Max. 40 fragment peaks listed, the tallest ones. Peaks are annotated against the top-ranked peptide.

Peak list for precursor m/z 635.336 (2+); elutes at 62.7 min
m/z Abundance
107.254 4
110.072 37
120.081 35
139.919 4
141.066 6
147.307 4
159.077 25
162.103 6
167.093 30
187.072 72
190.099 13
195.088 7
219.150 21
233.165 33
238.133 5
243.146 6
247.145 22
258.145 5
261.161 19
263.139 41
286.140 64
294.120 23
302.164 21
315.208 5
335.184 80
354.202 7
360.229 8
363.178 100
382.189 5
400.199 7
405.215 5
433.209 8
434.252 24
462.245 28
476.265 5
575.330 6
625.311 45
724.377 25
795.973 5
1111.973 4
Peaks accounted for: 263.139 = y2; 400.199 = y3; 625.311 = y6; 724.377 = y7; 187.072 = b2; 286.140 = b3; 433.209 = b4; 382.189 = y3-H2O; 159.077 = a2; 258.145 = a3; 405.215 = a4; 167.093 = int GH-CO; 195.088 = int GH; 219.150 = int VF-CO; 233.165 = int FI-CO; 247.145 = int VF; 261.161 = int FI; 360.229 = int VFI; 363.178 = int PAGH; 110.072 = immonium H; 120.081 = immonium F
Top hit: GEVFIVPAGHPF [almost certain, 99%]
Modified residues: none
Calculated mass: 1268.6554 Da
Backbone bonds with an ion: 7 of 11
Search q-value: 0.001
Observed mass: 1268.657 Da
Residues whose order the peaks leave open: G1-E2, P7-G9, P11-F12

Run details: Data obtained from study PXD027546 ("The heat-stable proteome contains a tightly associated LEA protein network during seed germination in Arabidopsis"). The specimen is from Arabidopsis thaliana. Conditions of this sample: strain: Col-0; genotype: wild type; extract: heat-stable protein fraction. Digestion: trypsin. Acquisition details: instrument Q Exactive HF, fragmentation HCD.